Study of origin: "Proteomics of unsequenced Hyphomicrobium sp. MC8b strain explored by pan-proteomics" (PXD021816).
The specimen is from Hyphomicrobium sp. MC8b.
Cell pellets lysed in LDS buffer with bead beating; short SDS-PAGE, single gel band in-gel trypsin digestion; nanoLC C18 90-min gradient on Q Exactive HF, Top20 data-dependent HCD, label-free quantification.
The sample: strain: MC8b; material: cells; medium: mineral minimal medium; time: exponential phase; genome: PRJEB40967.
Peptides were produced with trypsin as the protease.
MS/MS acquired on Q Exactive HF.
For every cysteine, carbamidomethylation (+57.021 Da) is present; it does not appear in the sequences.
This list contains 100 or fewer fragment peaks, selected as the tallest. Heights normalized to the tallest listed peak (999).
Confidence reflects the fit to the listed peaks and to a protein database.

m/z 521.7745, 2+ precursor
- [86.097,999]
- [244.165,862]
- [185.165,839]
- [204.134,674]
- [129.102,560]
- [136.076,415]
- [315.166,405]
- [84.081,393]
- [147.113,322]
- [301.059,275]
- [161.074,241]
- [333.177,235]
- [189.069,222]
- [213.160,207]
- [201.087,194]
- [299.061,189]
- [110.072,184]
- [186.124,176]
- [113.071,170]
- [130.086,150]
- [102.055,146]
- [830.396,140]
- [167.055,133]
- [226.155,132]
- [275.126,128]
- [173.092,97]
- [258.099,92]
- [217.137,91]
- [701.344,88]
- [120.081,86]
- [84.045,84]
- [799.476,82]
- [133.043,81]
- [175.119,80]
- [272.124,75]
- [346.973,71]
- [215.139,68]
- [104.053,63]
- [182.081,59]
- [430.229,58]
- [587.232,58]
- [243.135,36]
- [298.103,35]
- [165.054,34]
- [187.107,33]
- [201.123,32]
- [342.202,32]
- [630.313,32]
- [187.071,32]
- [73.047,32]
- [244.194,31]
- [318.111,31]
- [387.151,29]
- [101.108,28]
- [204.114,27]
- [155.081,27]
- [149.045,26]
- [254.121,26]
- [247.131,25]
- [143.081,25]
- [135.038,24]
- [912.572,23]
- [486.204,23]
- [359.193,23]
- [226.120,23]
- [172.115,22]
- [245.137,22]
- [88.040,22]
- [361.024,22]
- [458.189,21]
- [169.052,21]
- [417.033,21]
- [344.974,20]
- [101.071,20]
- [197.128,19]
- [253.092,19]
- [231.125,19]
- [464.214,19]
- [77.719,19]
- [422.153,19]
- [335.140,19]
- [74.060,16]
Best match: VIEAAEADPK 99%
Precursor error: +0.2 ppm | Intensity explained: 49% | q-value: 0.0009 | Protein: Large ribosomal subunit protein bL19 (rplS, N0BC26) | Position in protein: 36-45
Annotation: 147.11 -> y1+, 244.17 -> y2+, 359.19 -> y3+, 430.23 -> y4+, 630.31 -> y6+, 701.34 -> y7+, 830.40 -> y8+, 213.16 -> b2+, 342.20 -> b3+, 129.10 -> y1-H2O+, 130.09 -> y1-NH3+, 226.16 -> y2-H2O+, 185.17 -> a2+, 272.12 -> internal EAA, 387.15 -> internal AEAD, 84.05 -> immonium E-H2O, 84.08 -> immonium K-NH3, 86.10 -> immonium L/I, 88.04 -> immonium D, 101.11 -> immonium K, 102.06 -> immonium E